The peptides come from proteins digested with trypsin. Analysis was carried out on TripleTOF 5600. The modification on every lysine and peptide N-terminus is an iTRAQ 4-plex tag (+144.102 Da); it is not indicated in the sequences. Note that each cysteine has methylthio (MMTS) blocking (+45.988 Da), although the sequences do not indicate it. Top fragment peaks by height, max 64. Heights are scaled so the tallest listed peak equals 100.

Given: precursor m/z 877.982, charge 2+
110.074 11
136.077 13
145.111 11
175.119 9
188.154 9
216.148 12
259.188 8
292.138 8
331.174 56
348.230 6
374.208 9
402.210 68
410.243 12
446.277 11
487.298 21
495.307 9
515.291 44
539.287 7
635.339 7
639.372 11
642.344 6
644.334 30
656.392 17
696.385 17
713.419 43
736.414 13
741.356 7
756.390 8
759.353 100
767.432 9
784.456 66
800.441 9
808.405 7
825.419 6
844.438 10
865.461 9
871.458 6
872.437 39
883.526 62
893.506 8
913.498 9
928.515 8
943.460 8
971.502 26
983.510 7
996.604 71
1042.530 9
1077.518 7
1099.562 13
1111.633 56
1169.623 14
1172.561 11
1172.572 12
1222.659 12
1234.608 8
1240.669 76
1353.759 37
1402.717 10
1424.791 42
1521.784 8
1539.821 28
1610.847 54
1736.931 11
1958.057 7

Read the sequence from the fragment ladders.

Taking the precursor at m/z 877.982 with its charge of 2+, we get a neutral mass of 1753.949 Da.

y-ion series, C-terminus onward, starting at 19.018 (water plus a proton):
y1 175.119: +156.101 = R
y(n) 446.277: +271.158 = unidentified residues
y(n) 713.419: +267.142 = unidentified residues
y(n) 784.456: +71.037 = A
y(n) 883.526: +99.070 = V
y(n) 996.604: +113.078 = L/I
y(n) 1111.633: +115.029 = D
y(n) 1240.669: +129.036 = E
y(n) 1353.759: +113.090 = L/I
y(n) 1424.791: +71.032 = A
y(n) 1539.821: +115.030 = D
Mass difference, last y ion to MH+: 215.14 = A with the terminal +144.10

b series, N-terminal end first, starting from the mass of a proton (1.007):
b1 216.148: +215.141 = A with the terminal +144.10
b2 331.174: +115.026 = D
b3 402.210: +71.036 = A
b4 515.291: +113.081 = L/I
b5 644.334: +129.043 = E
b6 759.353: +115.019 = D
b7 872.437: +113.084 = L/I
b8 971.502: +99.065 = V
b9 1042.530: +71.028 = A
b10 1099.562: +57.032 = G

The complement of y 446.277 lies 210.13 from b 1099.562: perhaps L/I + P (order unknown)

These steps get as far as ADALEDLVAG<210.13><271.158>R, leaving the gaps open. Mass does not tell L from I, so L stands for either.

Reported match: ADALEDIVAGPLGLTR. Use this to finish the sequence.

210.13 = PL (calculated 210.137)
271.158 = GLT (calculated 271.153)
The peptide's calculated mass is 1753.970 Da.

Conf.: almost certain, 99%
Ion assignments:
759.353	b_6
1240.669	y_12
996.604	y_10
402.210	b_3
784.456	y_8
883.526	y_9
1111.633	y_11
331.174	b_2
515.291	b_4
713.419	y_7
1424.791	y_14
872.437	b_7
1353.759	y_13
644.334	b_5
1539.821	y_15
971.502	b_8
696.385	y_7-NH3
656.392	y_6
1099.562	b_10
216.148	b_1
1222.659	y_12-H2O
446.277	y_4
639.372	y_6-NH3
844.438	a_7
1042.530	b_9
767.432	y_8-NH3
175.119	y_1
374.208	a_3
188.154	a_1
1521.784	y_15-H2O
741.356	b_6-H2O